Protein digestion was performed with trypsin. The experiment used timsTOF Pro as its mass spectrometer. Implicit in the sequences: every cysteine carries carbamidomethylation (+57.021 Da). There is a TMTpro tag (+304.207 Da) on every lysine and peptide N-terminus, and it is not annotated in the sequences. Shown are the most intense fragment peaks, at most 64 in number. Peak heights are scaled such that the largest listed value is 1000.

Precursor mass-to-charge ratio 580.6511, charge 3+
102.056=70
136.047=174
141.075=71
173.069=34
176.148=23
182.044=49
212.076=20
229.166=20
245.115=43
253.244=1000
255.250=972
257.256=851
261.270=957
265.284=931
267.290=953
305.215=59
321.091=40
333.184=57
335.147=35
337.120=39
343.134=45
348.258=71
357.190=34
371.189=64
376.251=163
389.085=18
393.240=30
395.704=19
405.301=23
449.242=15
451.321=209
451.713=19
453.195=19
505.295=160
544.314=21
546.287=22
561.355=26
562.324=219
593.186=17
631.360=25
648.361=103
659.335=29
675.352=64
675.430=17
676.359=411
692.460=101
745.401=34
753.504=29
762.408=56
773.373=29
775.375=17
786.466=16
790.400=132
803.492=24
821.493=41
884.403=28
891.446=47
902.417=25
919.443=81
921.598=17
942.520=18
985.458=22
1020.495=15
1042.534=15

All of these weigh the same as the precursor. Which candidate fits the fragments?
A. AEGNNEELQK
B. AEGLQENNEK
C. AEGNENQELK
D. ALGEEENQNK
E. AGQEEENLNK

Answer A: AEGNNEELQK.

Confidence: 0.99
Identified fragments: imm(E) (102.056); tag ion (305.215); a1 (348.258); b1 (376.251); y1 (451.321); b2 (505.295); b3-18 (544.314); b3 (562.324); a4 (648.361); b4-17 (659.335); y3-17 (675.430); b4 (676.359); y3 (692.460); a5 (762.408); b5-17 (773.373); b5 (790.400); y4-18 (803.492); y4 (821.493); a6 (891.446); b6-17 (902.417); b6 (919.443)